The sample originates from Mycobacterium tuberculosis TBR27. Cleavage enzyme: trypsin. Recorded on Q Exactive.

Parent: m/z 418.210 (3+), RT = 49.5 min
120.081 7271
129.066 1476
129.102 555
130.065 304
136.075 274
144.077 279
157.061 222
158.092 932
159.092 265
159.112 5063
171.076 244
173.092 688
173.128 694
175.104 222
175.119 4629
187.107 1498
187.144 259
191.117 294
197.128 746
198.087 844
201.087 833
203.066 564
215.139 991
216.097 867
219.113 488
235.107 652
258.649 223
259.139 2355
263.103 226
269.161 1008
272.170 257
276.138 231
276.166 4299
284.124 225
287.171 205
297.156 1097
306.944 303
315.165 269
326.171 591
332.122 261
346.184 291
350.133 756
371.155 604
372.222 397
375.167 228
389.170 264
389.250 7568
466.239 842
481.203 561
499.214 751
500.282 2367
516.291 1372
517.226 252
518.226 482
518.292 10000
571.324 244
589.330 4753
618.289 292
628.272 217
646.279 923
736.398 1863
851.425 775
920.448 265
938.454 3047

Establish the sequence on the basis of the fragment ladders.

At charge 3+, a precursor m/z of 418.210 gives a neutral mass of 1251.608 Da.

y fragments, read from the C-terminus, starting with one water and one proton (19.018):
y1 175.119: +156.101 = R
y2 276.166: +101.047 = T
y3 389.250: +113.084 = L/I
y4 518.292: +129.042 = E
y5 589.330: +71.038 = A
y6 736.398: +147.068 = F
y7 851.425: +115.027 = D
y8 938.454: +87.029 = S
From the final y ion to the full peptide (MH+): 314.16 = a gap that could be K + W

Here is the b series, read from the N-terminus and starting from a proton (1.007):
b? 129.066: +128.059 = a gap that could be Q, or A + G
b? 216.097: +87.031 = S
b? 315.165: +99.068 = V
b? 517.226: +202.061 = a gap that could be A + M, or D + S

Reading, N- to C-terminus: <gap 128.059>SVSDFAELTR (unresolved stretches are given as masses). Any L could be I.

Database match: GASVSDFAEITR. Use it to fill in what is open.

128.059 Da is GA, whose residues add up to 128.059.
Peptide mass: 1251.610 Da (calculated).

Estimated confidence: 99%
Explained peaks: 518.292 = y4, 389.250 = y3, 120.081 = Imm-F, 159.112 = SV-CO internal, 589.330 = y5, 175.119 = y1, 276.166 = y2, 938.454 = y8, 500.282 = y4-H2O, 259.139 = y2-NH3, 736.398 = y6, 187.107 = SV internal, 129.066 = b2, 297.156 = b4-H2O, 215.139 = IT internal, 158.092 = y1-NH3, 646.279 = b7-H2O, 216.097 = b3, 198.087 = b3-H2O, 201.087 = AE internal, 851.425 = y7, 350.133 = SDF internal, 499.214 = b6-H2O, 197.128 = IT-H2O internal, 173.092 = AE-CO internal, 235.107 = DF-CO internal, 203.066 = SD internal, 219.113 = FA internal, 372.222 = y3-NH3, 191.117 = FA-CO internal, 315.165 = b4, 159.092 = y1-NH3 13C, 920.448 = y8-H2O, 389.170 = SVSD internal, 332.122 = SDF-H2O internal, 187.144 = IT-CO internal, 517.226 = b6, 571.324 = y5-H2O, 263.103 = DF internal, 287.171 = a4